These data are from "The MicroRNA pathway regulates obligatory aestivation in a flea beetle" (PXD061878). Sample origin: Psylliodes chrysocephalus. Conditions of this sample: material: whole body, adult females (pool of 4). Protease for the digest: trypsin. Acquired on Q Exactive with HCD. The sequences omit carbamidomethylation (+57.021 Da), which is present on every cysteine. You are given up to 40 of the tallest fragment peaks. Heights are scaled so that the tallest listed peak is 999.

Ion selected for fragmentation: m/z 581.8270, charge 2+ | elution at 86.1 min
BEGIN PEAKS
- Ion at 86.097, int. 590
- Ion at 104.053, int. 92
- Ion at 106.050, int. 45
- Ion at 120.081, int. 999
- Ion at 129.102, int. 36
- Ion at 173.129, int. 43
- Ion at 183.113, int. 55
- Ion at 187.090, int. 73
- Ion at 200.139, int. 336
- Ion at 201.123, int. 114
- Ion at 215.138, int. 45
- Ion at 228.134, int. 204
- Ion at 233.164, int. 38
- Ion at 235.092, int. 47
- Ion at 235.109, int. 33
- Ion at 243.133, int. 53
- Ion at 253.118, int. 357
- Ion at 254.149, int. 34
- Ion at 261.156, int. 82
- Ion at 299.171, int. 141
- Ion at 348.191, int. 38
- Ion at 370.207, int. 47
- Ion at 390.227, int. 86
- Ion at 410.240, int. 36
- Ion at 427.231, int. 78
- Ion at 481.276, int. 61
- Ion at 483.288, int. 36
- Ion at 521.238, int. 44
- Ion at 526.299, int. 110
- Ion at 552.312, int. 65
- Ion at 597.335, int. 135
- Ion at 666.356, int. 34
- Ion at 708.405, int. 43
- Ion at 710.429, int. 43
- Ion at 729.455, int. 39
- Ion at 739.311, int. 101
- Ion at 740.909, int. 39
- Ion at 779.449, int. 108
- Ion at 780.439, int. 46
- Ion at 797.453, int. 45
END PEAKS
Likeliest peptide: NIAQVAISLFS [firm, 99%]
Modifications: none
Chemical formula: C53H87N13O16
Calculated mass: 1161.6394 Da
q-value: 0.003
Species: Psylliodes chrysocephalus
Neutral mass: 1161.639 Da
Residues the ladder does not order: N1-I2
Fragment assignments:
ion	m/z
immonium L/I	86.097
y1	106.050
immonium F	120.081
int. IS-CO	173.129
int. IS-H2O	183.113
a2	200.139
int. IS	201.123
b2	228.134
y2-H2O	235.109
y2	253.118
b3	299.171
y3-H2O	348.191
int. AQVA	370.207
b4	427.231
b5	526.299
b6	597.335
b7	710.429
b8-H2O	779.449
b8	797.453